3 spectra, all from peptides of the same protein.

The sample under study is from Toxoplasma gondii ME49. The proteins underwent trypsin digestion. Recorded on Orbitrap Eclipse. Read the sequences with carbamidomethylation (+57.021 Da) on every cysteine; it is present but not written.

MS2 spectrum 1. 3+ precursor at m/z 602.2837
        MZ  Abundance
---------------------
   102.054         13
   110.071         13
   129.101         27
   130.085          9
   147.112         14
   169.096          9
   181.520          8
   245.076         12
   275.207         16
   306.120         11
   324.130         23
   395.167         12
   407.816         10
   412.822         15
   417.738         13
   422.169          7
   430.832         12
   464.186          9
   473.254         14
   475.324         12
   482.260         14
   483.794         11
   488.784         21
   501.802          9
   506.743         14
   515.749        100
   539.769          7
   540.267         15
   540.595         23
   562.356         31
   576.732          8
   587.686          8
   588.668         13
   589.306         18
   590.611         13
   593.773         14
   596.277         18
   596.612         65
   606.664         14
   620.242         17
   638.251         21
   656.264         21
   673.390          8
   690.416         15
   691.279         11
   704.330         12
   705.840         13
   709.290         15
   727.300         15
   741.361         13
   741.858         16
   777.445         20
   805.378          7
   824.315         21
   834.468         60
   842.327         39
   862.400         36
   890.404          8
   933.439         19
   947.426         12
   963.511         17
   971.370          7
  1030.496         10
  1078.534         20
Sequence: EGHASSSADEGSQSSLKK - 99%
Labelled peaks:
a1: 102.054
immonium H: 110.071
y1-H2O: 129.101
y1-NH3: 130.085
y1: 147.112
internal DE: 245.076
y2: 275.207
b3-H2O: 306.120
b3: 324.130
b4: 395.167
y8^2: 417.738
b5-H2O: 464.186
y9-H2O^2: 473.254
y4: 475.324
y9^2: 482.260
y10^2: 539.769
y5: 562.356
p-H2O^3: 596.277
p-NH3^3: 596.612
b7-H2O: 638.251
b7: 656.264
y6-NH3: 673.390
y6: 690.416
y14^2: 705.840
b8: 727.300
y15^2: 741.361
y15^2 13C: 741.858
y7: 777.445
b9-H2O: 824.315
y8: 834.468
b9: 842.327
y9: 963.511
b10: 971.370
y10: 1078.534

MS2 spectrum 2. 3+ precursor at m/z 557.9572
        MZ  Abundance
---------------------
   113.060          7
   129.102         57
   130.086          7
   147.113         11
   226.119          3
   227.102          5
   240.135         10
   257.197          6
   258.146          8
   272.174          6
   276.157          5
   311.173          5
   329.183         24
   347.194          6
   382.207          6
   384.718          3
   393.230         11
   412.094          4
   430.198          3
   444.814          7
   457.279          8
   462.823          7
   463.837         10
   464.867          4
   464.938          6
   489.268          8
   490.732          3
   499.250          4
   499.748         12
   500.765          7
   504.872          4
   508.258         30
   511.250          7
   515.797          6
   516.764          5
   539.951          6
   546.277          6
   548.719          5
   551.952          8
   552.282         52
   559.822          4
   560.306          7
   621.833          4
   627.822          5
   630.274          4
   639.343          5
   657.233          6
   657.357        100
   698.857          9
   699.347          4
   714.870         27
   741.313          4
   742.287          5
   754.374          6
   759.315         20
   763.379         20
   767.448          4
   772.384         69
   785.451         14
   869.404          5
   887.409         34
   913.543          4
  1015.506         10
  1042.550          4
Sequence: KDGEEAEKKPAAAAEK - 99%
Labelled peaks:
y1-H2O: 129.102
y1-NH3: 130.086
y1: 147.113
b2-H2O: 226.119
b2-NH3: 227.102
internal PAA: 240.135
internal KK: 257.197
y2-H2O: 258.146
y2: 276.157
internal PAAA: 311.173
y7^2: 329.183
y3: 347.194
internal PAAAA: 382.207
y8-NH3^2: 384.718
y8^2: 393.230
b4: 430.198
y9^2: 457.279
y5: 489.268
b9-H2O^2: 499.250
b9-NH3^2: 499.748
b9^2: 508.258
internal PAAAAE: 511.250
p-H2O^3: 551.952
p-NH3^3: 552.282
y6: 560.306
y12^2: 621.833
b12^2: 627.822
b6: 630.274
y7-H2O: 639.343
y7: 657.357
b14^2: 698.857
y14^2: 714.870
b7-H2O: 741.313
b7-NH3: 742.287
b15-H2O^2: 754.374
b7: 759.315
b15^2: 763.379
y8-H2O: 767.448
y15^2: 772.384
y8: 785.451
b8-H2O: 869.404
b8: 887.409
y9: 913.543
b9: 1015.506

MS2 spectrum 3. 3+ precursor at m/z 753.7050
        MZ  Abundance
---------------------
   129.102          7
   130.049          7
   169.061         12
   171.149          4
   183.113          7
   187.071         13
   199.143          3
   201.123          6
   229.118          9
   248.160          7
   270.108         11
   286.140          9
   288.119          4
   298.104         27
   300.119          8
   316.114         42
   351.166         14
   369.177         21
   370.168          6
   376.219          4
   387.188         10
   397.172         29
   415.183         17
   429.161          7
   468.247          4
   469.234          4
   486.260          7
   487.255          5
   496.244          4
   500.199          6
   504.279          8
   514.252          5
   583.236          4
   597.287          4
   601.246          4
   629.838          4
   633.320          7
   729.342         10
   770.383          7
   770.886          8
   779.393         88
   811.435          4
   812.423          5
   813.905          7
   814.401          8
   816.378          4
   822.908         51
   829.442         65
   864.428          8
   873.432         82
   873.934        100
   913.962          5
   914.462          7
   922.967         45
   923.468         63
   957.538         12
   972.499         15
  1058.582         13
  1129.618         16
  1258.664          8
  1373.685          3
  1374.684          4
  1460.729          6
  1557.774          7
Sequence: EGEVVTSPSDEATKPVEQQTK - 99%
Labelled peaks:
y1-H2O: 129.102
b2-H2O: 169.061
internal VV-CO: 171.149
internal VT-H2O: 183.113
b2: 187.071
internal VV: 199.143
internal VT: 201.123
internal EV: 229.118
y2: 248.160
internal GEV: 286.140
a3: 288.119
b3-H2O: 298.104
internal PSD: 300.119
b3: 316.114
y3: 376.219
a4: 387.188
b4-H2O: 397.172
b4: 415.183
internal PSDE: 429.161
y4-NH3: 487.255
b5-H2O: 496.244
internal PSDEA: 500.199
y4: 504.279
b5: 514.252
b6-H2O: 597.287
internal PSDEAT: 601.246
y11^2: 629.838
y5: 633.320
y14-H2O^2: 770.383
y14-NH3^2: 770.886
y14^2: 779.393
y7-H2O: 811.435
y7-NH3: 812.423
b16^2: 813.905
y15-NH3^2: 814.401
y15^2: 822.908
y7: 829.442
y16-H2O^2: 864.428
y16^2: 873.432
y16^2 13C: 873.934
y17-H2O^2: 913.962
y17-NH3^2: 914.462
y17^2: 922.967
y17^2 13C: 923.468
y8: 957.538
y18^2: 972.499
y9: 1058.582
y10: 1129.618
y11: 1258.664
y12: 1373.685
y12 13C: 1374.684
y13: 1460.729
y14: 1557.774

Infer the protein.
Uncharacterized protein (TGME49_248740, S8G0I2).

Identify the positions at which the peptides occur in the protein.
EGEVVTSPSDEATKPVEQQTK (455-475), KDGEEAEKKPAAAAEK (584-599), EGHASSSADEGSQSSLKK (600-617).

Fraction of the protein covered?
The covered part amounts to 55 of 1241 residues (4%).